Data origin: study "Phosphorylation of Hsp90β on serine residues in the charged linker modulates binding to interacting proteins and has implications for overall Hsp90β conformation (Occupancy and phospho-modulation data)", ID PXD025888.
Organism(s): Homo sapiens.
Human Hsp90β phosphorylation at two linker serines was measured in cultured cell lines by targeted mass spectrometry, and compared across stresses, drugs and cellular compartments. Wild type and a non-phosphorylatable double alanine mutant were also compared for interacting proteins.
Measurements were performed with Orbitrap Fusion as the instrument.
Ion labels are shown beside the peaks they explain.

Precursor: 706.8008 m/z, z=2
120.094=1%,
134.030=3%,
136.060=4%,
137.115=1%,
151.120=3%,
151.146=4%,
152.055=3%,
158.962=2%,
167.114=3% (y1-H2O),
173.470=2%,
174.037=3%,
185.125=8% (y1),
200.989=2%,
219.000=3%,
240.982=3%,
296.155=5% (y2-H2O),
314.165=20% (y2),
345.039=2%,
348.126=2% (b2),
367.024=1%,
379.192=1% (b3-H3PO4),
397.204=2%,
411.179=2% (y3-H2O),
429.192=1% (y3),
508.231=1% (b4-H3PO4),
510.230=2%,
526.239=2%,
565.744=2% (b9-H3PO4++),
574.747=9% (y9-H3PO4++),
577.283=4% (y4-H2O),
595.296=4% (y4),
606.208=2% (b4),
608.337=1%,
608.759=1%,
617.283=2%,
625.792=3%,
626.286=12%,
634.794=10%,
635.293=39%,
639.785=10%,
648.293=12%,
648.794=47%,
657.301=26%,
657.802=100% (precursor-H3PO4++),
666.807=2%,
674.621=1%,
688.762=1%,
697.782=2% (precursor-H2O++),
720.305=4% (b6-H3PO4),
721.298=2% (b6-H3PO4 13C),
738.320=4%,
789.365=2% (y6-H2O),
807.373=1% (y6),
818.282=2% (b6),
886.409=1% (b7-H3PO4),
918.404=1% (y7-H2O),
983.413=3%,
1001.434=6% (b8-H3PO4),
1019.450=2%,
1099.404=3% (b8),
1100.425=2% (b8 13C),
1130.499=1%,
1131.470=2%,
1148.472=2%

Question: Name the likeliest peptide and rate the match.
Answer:
1) R[Label:13C(6)15N(4)]T[Phospho]EEPDR[Label:13C(6)15N(4)]DER[Label:13C(6)15N(4)], probability 99%